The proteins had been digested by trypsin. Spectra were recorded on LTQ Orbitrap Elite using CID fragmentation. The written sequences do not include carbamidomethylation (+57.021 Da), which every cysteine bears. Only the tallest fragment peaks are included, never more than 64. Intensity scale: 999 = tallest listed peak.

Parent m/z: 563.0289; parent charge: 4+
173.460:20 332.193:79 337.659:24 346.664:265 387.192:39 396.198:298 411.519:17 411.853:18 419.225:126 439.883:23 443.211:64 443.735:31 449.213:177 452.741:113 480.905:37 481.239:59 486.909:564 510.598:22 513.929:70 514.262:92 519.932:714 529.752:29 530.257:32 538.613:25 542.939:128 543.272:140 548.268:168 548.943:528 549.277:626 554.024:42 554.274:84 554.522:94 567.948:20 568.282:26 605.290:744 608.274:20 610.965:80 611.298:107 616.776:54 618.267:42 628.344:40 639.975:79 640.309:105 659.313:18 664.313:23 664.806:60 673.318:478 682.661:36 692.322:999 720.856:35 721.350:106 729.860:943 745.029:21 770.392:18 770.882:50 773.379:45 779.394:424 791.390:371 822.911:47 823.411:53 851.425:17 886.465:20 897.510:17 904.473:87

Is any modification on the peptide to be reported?
Yes, it has oxidation on M2.

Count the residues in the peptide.
21 residues.

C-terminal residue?
K, that is, lysine.

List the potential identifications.
- QM(ox)ARDERNQSIIVSGESGAGK [99%]

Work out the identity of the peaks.
332.193 = y4 | 419.225 = y5 | 548.268 = y6 | 605.290 = y7 | 692.322 = y8 | 346.664 = y8(2+) | 791.390 = y9 | 396.198 = y9(2+) | 904.473 = y10 | 452.741 = y10(2+) | 618.267 = b5 | 616.776 = b10(2+) | 411.519 = b10(3+) | 673.318 = b11(2+) | 449.213 = b11(3+) | 729.860 = b12(2+) | 486.909 = b12(3+) | 779.394 = b13(2+) | 519.932 = b13(3+) | 822.911 = b14(2+) | 548.943 = b14(3+) | 851.425 = b15(2+) | 567.948 = b15(3+) | 610.965 = b16(3+) | 639.975 = b17(3+) | 682.661 = b19(3+) | 530.257 = y6-18 | 337.659 = y8-18(2+) | 773.379 = y9-18 | 387.192 = y9-18(2+) | 886.465 = y10-18 | 443.735 = y10-18(2+) | 664.313 = b11-18(2+) | 664.806 = b11-17(2+) | 720.856 = b12-18(2+) | 721.350 = b12-17(2+) | 770.392 = b13-18(2+) | 770.882 = b13-17(2+) | 411.853 = b10(3+) M+1 | 549.277 = b14(3+) M+1 | 568.282 = b15(3+) M+1 | 611.298 = b16(3+) M+1 | 640.309 = b17(3+) M+1 | 823.411 = b14(2+) M+1

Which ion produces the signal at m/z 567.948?
Peak m/z 567.948 -> b15(3+): the first 15 residues (QMARDERNQSIIVSG), charge 3+.

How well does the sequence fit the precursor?
Theory gives m/z 563.0289; the error is then -0.1 ppm.

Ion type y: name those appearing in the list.
y4, y5, y6, y7, y8, y9 and y10.